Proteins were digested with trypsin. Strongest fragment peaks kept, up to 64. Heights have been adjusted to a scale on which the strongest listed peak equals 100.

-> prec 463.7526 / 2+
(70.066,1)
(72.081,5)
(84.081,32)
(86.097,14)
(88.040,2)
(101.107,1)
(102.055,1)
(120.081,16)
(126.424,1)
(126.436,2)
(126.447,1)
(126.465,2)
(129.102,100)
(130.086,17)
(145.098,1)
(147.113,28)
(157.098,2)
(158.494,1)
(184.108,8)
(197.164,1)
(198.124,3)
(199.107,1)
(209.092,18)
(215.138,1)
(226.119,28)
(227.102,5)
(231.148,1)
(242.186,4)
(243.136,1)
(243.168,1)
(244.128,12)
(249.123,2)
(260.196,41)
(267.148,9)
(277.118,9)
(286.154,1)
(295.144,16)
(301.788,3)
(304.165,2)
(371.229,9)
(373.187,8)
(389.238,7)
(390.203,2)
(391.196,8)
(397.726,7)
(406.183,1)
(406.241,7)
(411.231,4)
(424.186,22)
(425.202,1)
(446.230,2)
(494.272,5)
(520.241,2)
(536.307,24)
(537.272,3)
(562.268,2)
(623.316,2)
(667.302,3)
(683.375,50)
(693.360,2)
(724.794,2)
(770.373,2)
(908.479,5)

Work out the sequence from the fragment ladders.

From precursor m/z 463.7526 and charge 2+, the neutral mass comes to 925.491 Da.

Series: y; read from: C-terminus; start: water plus a proton (19.018):
y1 147.113: +128.095 = K
y2 260.196: +113.083 = L/I
y3 389.238: +129.042 = E
y4 536.307: +147.069 = F
y5 683.375: +147.068 = F
Subtracting the last y ion from MH+: 243.12 = a gap (could be D + K, or R + S, in either order)

b ions read from the N-terminal end; the starting point is a proton (1.007):
b2 244.128: +243.121 = a gap (could be D + K, or G + W, or R + S, in either order)
b3 391.196: +147.068 = F
b5 667.302: +276.106 = a gap (could be E + F, in either order)
MH+ minus water minus the last b ion: 241.19 = a gap (could be K + L/I, in either order)

These singly charged ions give only part of the sequence: <243.121>FFELK. Mass does not tell L from I, so L stands for either.

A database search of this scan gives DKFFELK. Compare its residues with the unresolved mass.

- DK: calculated 243.122, observed 243.121
Total: 925.491 Da calculated, 925.491 Da from the precursor.

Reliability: 99%
Fragment annotation: 129.102 (y(1)-H2O) | 683.375 (y(5)) | 260.196 (y(2)) | 84.081 (imm. K-NH3) | 147.113 (y(1)) | 226.119 (b(2)-H2O) | 536.307 (y(4)) | 424.186 (int(FFE)) | 130.086 (y(1)-NH3) | 295.144 (int(FF)) | 120.081 (imm. F) | 86.097 (imm. L/I) | 244.128 (b(2)) | 371.229 (y(3)-H2O) | 277.118 (int(FE)) | 267.148 (int(FF-CO)) | 391.196 (b(3)) | 373.187 (b(3)-H2O) | 406.241 (y(6)²⁺) | 397.726 (y(6)-NH3²⁺) | 389.238 (y(3)) | 227.102 (b(2)-NH3) | 242.186 (y(2)-H2O) | 667.302 (b(5)) | 537.272 (int(FFEL)) | 249.123 (int(FE-CO)) | 88.040 (a(1)) | 390.203 (int(FEL)) | 243.136 (int(EL)) | 101.107 (imm. K) | 102.055 (imm. E) | 215.138 (int(EL-CO)) | 243.168 (y(2)-NH3)